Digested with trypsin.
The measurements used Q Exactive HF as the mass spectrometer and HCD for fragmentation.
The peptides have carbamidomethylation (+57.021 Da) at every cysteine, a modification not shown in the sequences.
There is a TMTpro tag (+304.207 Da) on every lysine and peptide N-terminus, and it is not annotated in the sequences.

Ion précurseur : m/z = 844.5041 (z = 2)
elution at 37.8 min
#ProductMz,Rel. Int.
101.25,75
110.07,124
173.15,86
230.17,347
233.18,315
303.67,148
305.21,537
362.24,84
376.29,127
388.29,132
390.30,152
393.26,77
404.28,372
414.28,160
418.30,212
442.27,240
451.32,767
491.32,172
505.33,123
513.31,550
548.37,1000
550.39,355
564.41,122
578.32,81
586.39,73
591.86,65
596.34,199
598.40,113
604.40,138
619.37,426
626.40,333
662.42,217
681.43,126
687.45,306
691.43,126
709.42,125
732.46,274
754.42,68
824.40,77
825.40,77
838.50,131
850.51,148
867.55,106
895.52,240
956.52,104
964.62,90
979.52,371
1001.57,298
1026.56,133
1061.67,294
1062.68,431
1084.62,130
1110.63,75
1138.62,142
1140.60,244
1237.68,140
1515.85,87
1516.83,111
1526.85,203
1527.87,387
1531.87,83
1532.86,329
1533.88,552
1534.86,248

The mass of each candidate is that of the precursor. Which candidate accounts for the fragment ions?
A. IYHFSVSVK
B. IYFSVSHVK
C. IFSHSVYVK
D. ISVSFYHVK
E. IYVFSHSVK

Answer: D (ISVSFYHVK).

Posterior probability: 0.99
Annotation:
y1 +K: 451.32
y2 +V: 550.39
y3 +H: 687.45
y4 +Y: 850.51
y6 +SF: 1084.62
b1 +I: 418.30
b2 +S: 505.33
b3 +V: 604.40
b4 +S: 691.43
b5 +F: 838.50
b6 +Y: 1001.57
b7 +H: 1138.62
b8 +V: 1237.68
b3-H2O: 586.39
a1: 390.30
a7: 1110.63
imm(H): 110.07
tag ion: 305.21
Likely co-fragmented peptide: VSQLYMNPK (2+), giving b2 491.32, y2 548.37, b3 619.37, y3 662.42, b4 732.46, b5 895.52, y5 956.52, b6 1026.56, b7 1140.60